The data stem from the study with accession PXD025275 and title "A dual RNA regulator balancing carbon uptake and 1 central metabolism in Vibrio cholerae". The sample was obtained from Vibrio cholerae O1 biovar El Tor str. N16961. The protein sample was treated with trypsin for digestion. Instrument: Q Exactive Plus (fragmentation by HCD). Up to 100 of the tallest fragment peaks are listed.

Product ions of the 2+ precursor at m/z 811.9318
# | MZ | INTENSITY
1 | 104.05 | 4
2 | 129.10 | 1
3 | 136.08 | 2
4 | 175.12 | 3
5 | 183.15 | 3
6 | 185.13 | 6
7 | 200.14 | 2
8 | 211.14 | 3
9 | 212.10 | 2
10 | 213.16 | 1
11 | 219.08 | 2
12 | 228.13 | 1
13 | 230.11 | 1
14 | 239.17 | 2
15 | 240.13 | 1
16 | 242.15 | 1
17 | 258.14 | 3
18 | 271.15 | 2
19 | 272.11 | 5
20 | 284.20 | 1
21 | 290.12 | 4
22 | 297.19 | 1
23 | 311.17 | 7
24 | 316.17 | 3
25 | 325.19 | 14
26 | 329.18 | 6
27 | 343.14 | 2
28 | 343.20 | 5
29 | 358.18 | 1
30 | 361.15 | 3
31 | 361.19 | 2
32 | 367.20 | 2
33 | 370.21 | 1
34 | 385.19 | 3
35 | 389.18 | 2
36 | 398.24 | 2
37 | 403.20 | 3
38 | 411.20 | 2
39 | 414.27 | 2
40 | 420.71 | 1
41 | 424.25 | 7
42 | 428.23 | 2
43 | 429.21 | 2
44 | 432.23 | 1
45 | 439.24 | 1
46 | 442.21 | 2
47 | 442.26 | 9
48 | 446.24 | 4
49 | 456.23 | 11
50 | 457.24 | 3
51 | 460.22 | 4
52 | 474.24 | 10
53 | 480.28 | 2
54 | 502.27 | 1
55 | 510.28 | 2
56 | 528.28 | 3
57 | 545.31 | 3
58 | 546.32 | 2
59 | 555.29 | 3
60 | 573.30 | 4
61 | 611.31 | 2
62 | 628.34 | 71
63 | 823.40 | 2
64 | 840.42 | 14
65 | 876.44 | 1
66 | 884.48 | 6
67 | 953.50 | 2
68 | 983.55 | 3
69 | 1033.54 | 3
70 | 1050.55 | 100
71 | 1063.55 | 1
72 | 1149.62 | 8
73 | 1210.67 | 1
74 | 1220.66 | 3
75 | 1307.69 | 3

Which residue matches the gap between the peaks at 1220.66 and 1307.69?
That is a gap of 87.03, so it matches serine (S) (residue mass 87.03).

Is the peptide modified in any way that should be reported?
No, there is none to report.

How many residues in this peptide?
Peptide length = 15 residues.

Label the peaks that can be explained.
175.12,y1
628.34,y5
840.42,y7
420.71,y7++
953.50,y8
1050.55,y9
1149.62,y10
1220.66,y11
1307.69,y12
185.13,b2
316.17,b3
403.20,b4
474.24,b5
573.30,b6
611.31,y5-NH3
823.40,y7-NH3
385.19,b4-H2O
456.23,b5-H2O
555.29,b6-H2O
446.24,a5
545.31,a6
183.15,int. PI-CO
200.14,int. NI-CO
211.14,int. PI
212.10,int. PN
219.08,int. MS
228.13,int. NI
240.13,int. SAV-H2O
258.14,int. SAV
272.11,int. MSA-H2O
290.12,int. MSA
325.19,int. PNI
389.18,int. MSAV
104.05,immonium M

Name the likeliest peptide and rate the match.
ALMSAVPIPDPNIER
Confidence: 99%

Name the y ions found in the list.
y1, y5, y7, y8, y9, y10, y11 and y12.

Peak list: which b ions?
b2, b3, b4, b5 and b6.

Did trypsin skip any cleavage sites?
No missed sites.